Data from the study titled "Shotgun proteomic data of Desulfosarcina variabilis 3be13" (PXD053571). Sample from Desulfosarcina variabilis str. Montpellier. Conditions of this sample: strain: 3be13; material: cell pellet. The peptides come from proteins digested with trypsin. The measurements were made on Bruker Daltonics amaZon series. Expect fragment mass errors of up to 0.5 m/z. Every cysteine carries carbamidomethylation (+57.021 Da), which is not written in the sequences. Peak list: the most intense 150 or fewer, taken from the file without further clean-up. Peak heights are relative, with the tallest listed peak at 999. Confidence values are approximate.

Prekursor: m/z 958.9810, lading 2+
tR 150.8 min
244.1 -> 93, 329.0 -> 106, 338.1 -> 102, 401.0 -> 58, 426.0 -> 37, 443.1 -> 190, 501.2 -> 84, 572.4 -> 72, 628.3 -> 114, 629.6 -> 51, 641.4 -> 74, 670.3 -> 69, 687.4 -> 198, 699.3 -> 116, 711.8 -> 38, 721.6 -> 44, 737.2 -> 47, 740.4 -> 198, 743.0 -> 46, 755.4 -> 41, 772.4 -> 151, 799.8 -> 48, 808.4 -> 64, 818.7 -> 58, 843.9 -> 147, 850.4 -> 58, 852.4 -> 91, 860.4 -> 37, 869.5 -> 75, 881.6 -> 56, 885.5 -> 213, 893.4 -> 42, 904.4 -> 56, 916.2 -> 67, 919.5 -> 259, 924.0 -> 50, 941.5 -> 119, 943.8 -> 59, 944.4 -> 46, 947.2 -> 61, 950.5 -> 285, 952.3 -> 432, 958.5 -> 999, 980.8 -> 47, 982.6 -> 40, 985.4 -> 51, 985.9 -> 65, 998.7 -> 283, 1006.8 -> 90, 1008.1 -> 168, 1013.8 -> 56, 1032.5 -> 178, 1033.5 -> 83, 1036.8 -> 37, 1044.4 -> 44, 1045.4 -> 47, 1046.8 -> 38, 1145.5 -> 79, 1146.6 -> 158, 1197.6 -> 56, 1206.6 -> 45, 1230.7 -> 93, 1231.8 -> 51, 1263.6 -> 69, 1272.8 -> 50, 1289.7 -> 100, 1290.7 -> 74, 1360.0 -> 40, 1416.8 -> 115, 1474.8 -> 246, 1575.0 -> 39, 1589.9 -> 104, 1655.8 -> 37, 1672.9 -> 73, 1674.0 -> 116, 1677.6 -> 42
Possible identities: {"IVDSGSNVLITMDAYYR": "99%"}
Molecular formula: C84H133N21O28S; Share of listed intensity explained: 28%; Cleavages seen: 9 of 16; Protein match: Acetate--CoA ligase (acs, A0A5K7YUW1); Residues: 189-205; Observed mass: 1915.947 Da
Assigned peaks: 338.1 [y2], 501.2 [y3], 572.4 [y4], 670.3 [y5-NH3], 687.4 [y5], 755.4 [b8-NH3], 772.4 [b8], 818.7 [y6], 885.5 [b9], 919.5 [y7], 998.7 [b10], 1032.5 [y8], 1033.5 [y8 isotope], 1145.5 [y9], 1230.7 [b12], 1231.8 [b12 isotope], 1416.8 [b14], 1589.9 [y14]